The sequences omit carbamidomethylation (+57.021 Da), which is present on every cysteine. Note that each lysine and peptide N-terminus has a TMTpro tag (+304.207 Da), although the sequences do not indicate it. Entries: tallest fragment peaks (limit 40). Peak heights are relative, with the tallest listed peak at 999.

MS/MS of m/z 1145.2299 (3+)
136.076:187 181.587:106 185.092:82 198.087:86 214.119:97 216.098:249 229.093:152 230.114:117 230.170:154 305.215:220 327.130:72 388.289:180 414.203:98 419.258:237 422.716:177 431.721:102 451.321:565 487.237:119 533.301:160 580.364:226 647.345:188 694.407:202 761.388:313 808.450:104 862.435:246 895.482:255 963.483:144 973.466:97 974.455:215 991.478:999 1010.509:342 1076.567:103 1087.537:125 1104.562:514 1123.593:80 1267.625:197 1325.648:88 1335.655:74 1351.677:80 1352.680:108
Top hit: NNNNTEIYGTTQNTNVNNIDSNNEK (prob. 0.99)
Chemical formula: C128[13C]14H227N39[15N]4O55
Calculated monoisotopic mass: 3432.6639 Da
Error: +1.2 ppm
Bonds covered: 16 of 24
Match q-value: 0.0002
Precursor neutral mass: 3432.668 Da
Peaks accounted for:
136.076 187 immonium Y
181.587 106 unassigned
185.092 82 unassigned
198.087 86 int NT-H2O
214.119 97 int NV
216.098 249 int NT
229.093 152 int NN
230.114 117 int TQ
230.170 154 unassigned
305.215 220 cleaved tag
327.130 72 unassigned
388.289 180 unassigned
414.203 98 unassigned
419.258 237 b1
422.716 177 unassigned
431.721 102 unassigned
451.321 565 y1
487.237 119 unassigned
533.301 160 b2
580.364 226 y2
647.345 188 b3
694.407 202 y3
761.388 313 b4
808.450 104 y4
862.435 246 b5
895.482 255 y5
963.483 144 a6
973.466 97 b6-H2O
974.455 215 b6-NH3
991.478 999 b6
1010.509 342 y6
1076.567 103 a7
1087.537 125 b7-NH3
1104.562 514 b7
1123.593 80 y7
1267.625 197 b8
1325.648 88 unassigned
1335.655 74 unassigned
1351.677 80 y9
1352.680 108 y9+i

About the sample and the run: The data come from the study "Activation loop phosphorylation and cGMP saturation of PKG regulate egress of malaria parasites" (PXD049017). Taxon: Plasmodium falciparum 3D7. Recorded for this sample: strain: 3D7; material: schizonts; treatment: compound 2 for 2 h then washout for 15 min; extract: phosphopeptides (SMOAC TiO2 and Fe-NTA), high pH reversed-phase fraction; tmt mix: PKG-GFP control, pkg T695A and pkg T695E lines (rapamycin treated), 3 biological x 2 technical replicates; fraction: 4. Cleavage enzyme: trypsin. Spectra were recorded on Orbitrap Eclipse using HCD fragmentation.